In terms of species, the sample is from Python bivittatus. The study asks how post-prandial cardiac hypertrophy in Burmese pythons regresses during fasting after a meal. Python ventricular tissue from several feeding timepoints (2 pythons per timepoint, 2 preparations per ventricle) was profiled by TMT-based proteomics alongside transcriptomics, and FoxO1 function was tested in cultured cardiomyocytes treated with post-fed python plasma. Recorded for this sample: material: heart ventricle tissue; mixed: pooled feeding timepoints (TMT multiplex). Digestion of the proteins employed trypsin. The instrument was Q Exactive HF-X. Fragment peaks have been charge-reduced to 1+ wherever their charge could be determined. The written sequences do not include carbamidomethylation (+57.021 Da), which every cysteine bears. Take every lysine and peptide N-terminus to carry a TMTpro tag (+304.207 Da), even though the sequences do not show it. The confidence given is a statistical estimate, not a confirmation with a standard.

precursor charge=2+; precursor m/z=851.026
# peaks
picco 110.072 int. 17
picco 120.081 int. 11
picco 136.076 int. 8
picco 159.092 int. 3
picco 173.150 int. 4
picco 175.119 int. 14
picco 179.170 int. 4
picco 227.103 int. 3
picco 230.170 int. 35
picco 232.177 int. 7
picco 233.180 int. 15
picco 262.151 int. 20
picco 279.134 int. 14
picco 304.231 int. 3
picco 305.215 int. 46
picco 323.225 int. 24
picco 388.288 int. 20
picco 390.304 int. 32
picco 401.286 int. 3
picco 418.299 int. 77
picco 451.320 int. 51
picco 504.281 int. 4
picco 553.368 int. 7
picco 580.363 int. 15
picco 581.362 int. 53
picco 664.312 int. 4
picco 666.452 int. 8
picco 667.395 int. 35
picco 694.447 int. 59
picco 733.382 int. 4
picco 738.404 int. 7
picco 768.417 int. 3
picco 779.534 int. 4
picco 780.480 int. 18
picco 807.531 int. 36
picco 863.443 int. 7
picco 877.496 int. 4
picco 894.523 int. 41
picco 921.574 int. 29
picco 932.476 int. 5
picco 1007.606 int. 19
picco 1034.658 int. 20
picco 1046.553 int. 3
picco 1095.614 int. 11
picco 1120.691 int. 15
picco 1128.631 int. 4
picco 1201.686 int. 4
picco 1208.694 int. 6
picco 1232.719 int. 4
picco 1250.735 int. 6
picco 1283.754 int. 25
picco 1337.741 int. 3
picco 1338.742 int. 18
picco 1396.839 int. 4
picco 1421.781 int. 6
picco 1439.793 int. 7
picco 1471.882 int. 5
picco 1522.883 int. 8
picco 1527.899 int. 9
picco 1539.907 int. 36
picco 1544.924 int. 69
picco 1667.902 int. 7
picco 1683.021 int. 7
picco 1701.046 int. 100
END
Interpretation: LYLLNLSEK (prob. 55%) or YLLLNLSEK (prob. 20%) or another sequence or form (prob. 25%)
Measured neutral mass: 1700.037 Da
Marked peaks for the leading candidate: [(451.320, "y1"), (580.363, "y2"), (667.395, "y3"), (780.480, "y4"), (894.523, "y5"), (1007.606, "y6"), (1120.691, "y7"), (1283.754, "y8"), (418.299, "b1"), (581.362, "b2"), (694.447, "b3"), (807.531, "b4"), (921.574, "b5"), (1034.658, "b6"), (1250.735, "b8"), (877.496, "y5-NH3"), (1232.719, "b8-H2O"), (390.304, "a1"), (553.368, "a2"), (666.452, "a3"), (779.534, "a4"), (1701.046, "prec"), (504.281, "internal YLLN"), (136.076, "imm. Y"), (305.215, "tag ion")]